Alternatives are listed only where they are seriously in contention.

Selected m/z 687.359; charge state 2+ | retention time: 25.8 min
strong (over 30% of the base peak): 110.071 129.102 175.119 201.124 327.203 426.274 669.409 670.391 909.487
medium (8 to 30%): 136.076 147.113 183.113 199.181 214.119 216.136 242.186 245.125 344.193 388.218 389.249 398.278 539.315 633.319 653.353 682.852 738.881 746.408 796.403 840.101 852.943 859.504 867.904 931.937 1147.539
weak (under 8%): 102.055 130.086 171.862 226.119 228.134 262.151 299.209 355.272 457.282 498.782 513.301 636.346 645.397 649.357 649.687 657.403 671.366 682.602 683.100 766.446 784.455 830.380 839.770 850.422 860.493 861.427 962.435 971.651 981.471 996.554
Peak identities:
- y1, 147.113
- y4, 388.218
- y13, 1147.539
- b6, 513.301
- y1-18, 129.102
- y1-17, 130.086
- a2, 199.181
Matches:
1. LIGGATGMIGDPSGK | 55%

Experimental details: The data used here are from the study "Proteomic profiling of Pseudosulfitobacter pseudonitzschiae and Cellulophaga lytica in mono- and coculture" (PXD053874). The study's record names Cellulophaga lytica and Pseudosulfitobacter pseudonitzschiae. The sample: material: cells from agar colonies; medium: RMAR agar (1.2% agar). For digestion, trypsin was used. Data were collected with HCD fragmentation on Orbitrap Exploris 480.